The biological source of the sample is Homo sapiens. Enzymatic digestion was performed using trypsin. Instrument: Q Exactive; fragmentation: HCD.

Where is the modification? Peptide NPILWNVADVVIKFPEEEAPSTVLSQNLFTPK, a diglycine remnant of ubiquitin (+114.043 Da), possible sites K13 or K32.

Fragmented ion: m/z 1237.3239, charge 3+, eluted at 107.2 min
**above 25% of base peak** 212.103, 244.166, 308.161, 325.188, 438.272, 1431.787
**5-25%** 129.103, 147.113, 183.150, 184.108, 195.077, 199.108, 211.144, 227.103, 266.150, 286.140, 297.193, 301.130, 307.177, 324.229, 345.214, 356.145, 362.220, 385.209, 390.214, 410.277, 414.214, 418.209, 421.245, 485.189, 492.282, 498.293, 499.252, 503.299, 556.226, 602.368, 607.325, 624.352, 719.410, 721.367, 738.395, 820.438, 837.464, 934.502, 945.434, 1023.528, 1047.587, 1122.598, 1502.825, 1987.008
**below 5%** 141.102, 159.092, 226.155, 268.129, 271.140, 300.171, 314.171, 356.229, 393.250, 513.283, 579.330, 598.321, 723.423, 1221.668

K13 accounts for y2 at 244.166, y3 at 345.214 and y13 at 1431.787, which K32 cannot do. The site turns out to be K13: NPILWNVADVVIK(gg)FPEEEAPSTVLSQNLFTPK.

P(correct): 0.99
Labelled peaks: 129.103 y1-H2O; 147.113 y1; 159.092 imm. W; 183.150 internal-PI-CO; 184.108 a2; 195.077 b2-NH3; 199.108 internal-TP; 211.144 internal-PI; 212.103 b2; 226.155 y2-H2O; 227.103 internal-PE; 244.166 y2; 286.140 internal-VAD; 297.193 a3; 300.171 internal-LW; 301.130 internal-WN; 307.177 b3-H2O; 308.161 b3-NH3; 314.171 internal-DVV; 324.229 internal-PIL; 325.188 b3; 345.214 y3; 356.145 internal-PEE; 356.229 internal-IK(gg); 362.220 internal-K(gg)F-CO; 385.209 internal-VADV; 390.214 internal-K(gg)F; 410.277 a4; 414.214 internal-LWN; 421.245 b4-NH3; 438.272 b4; 485.189 internal-PEEE; 492.282 y4; 498.293 internal-PSTVL; 503.299 internal-IK(gg)F; 513.283 internal-LWNV; 556.226 internal-PEEEA; 602.368 internal-VIK(gg)F; 607.325 b5-NH3; 624.352 b5; 719.410 y6; 721.367 b6-NH3; 723.423 internal-PILWNV; 738.395 b6; 820.438 b7-NH3; 837.464 b7; 934.502 y8; 1023.528 b9; 1047.587 y9; 1122.598 b10; 1221.668 b11; 1431.787 y13; 1502.825 y14; 1987.008 y18